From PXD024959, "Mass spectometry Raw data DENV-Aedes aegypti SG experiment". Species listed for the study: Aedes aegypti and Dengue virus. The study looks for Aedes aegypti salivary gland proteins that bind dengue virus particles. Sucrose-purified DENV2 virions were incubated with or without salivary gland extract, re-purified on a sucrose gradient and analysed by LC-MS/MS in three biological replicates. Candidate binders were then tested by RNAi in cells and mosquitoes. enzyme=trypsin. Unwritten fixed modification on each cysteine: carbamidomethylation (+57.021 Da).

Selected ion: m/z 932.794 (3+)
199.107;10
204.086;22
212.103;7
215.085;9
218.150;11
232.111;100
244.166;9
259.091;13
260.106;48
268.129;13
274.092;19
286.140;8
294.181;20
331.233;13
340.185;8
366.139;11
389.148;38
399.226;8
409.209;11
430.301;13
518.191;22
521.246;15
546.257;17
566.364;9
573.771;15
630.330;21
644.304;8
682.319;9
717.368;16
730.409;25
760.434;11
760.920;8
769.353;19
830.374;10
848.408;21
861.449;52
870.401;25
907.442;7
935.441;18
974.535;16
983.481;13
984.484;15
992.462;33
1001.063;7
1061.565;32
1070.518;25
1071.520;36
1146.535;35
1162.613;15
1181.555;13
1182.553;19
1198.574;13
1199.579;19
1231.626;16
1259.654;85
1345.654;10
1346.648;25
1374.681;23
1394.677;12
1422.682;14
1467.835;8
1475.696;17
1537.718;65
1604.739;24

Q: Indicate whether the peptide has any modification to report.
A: Negative.

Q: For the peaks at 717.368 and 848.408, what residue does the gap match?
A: A residue mass of 131.040, that of methionine (M), matches the observed gap of 131.040.

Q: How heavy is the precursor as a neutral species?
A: In daltons, 2795.360, from (m/z − 1.00728) × 3.

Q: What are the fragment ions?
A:
218.150: y2 +AK
331.233: y3 +L
430.301: y4 +V
730.409: y7 +NAD
861.449: y8 +M
974.535: y9 +I
1061.565: y10 +S
1162.613: y11 +T
630.330: y12 2+ +P
1374.681: y13 +D
521.246: b4
717.368: b6 +PV
848.408: b7 +M
935.441: b8 +S
992.462: b9 +G
1146.535: b11 +PG
573.771: b11 2+
1422.682: b13 +LY
1537.718: b14 +D
769.353: b14 2+
907.442: a8
199.107: int. PT
212.103: int. GPG
268.129: int. PTS-H2O
286.140: int. PTS
399.226: int. PTSI
546.257: int. PGLYD
644.304: int. PTSIMN

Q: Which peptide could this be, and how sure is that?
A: YSNRPVMSGPGLYDPTSIMNADVLAK [99%]